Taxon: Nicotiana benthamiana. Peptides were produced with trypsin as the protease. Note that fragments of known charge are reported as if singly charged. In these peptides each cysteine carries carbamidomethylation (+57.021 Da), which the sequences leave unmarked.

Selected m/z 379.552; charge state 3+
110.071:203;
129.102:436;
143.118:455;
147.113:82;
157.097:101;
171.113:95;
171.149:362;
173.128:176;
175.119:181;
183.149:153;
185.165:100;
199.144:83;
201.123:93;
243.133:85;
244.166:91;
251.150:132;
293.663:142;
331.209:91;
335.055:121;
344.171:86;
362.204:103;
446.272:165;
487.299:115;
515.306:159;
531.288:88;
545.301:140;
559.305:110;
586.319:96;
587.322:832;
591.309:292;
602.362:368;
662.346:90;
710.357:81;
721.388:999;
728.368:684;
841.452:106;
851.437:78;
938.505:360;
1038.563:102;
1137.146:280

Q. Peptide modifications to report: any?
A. No, none.

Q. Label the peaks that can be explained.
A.
y1 +R	175.12
y5	591.31
y6 +H	728.37
y7 +I	841.45
y8 +P	938.51
b2 +VV	199.14
y6-H2O	710.36
a2	171.15
H immonium	110.07

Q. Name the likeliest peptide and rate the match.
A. VVPIHSESLR
Confidence in the match: high

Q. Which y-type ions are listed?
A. y1, y5, y6, y7 and y8.

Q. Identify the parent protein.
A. Mediator of RNA polymerase II transcription subunit 20 (LOC104245617, A0A1U7YJY2, Nicotiana sylvestris), residues 129 to 138 (other genes whose proteins hold it: 3).